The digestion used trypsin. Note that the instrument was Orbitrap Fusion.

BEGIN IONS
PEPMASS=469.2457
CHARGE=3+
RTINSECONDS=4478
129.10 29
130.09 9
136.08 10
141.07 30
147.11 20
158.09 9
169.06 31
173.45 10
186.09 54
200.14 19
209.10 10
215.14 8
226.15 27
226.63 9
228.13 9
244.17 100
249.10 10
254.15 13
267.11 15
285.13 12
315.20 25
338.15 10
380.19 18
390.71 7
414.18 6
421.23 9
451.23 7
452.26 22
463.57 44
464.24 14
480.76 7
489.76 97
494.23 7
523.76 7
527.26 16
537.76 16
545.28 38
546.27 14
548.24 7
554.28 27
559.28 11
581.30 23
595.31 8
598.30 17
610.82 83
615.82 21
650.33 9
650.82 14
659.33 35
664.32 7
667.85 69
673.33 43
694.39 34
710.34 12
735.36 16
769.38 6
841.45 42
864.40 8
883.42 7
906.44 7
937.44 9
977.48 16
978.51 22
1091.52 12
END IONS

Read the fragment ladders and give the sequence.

The precursor m/z of 469.2457 at charge 3+ translates to a neutral mass of 1404.715 Da.

y ions: C-terminus first, starting mass water plus a proton (19.018):
y1 147.11: +128.09 = K
y2 244.17: +97.06 = P
y3 315.20: +71.03 = A
y4 452.26: +137.06 = H
y5 581.30: +129.04 = E
y6 694.39: +113.09 = L/I
y7 841.45: +147.06 = F
y8 978.51: +137.06 = H
MH+ exceeds the last y ion by 427.21, corresponding to an unresolved gap

b ions: N-terminus first, starting mass one proton (1.007):
b2 186.09: +185.08 = perhaps A + N, or G + Q (order unknown)
b(n) 1091.52: +905.43 = an unresolved gap
Taking water and the last b ion from MH+ leaves 296.19 = an unresolved gap

The complement of y 978.51 lies 242.13 from b 186.09: perhaps E + L/I, or K + N (order unknown)

Together the steps give {185.08}{242.13}HFLEHAPK, with each open stretch written as its mass. Any L could be I.

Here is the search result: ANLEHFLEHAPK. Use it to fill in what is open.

185.08: AN, 185.080 by calculation
242.13: LE, 242.127 by calculation
Peptide mass: 1404.715 Da (calculated).

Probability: 99%
Ions assigned: 129.10 -> y1-H2O, 130.09 -> y1-NH3, 147.11 -> y1, 158.09 -> a2, 169.06 -> b2-NH3, 186.09 -> b2, 200.14 -> internal NL-CO, 209.10 -> internal HA, 226.15 -> y2-H2O, 226.63 -> y4++, 228.13 -> internal NL, 244.17 -> y2, 249.10 -> internal EH-H2O, 267.11 -> internal EH, 285.13 -> internal HF, 315.20 -> y3, 338.15 -> internal EHA, 380.19 -> internal LEH, 414.18 -> internal EHF, 421.23 -> y7++, 451.23 -> internal LEHA, 452.26 -> y4, 463.57 -> precursor-NH3+++, 480.76 -> y8-H2O++, 489.76 -> y8++, 494.23 -> internal NLEH, 527.26 -> internal LEHF, 537.76 -> b9-NH3++, 545.28 -> y9-H2O++, 546.27 -> b9++, 548.24 -> b5-NH3, 554.28 -> y9++, 581.30 -> y5, 610.82 -> y10++, 659.33 -> y11-NH3++, 667.85 -> y11++, 694.39 -> y6, 841.45 -> y7, 937.44 -> b8-NH3, 978.51 -> y8, 1091.52 -> b9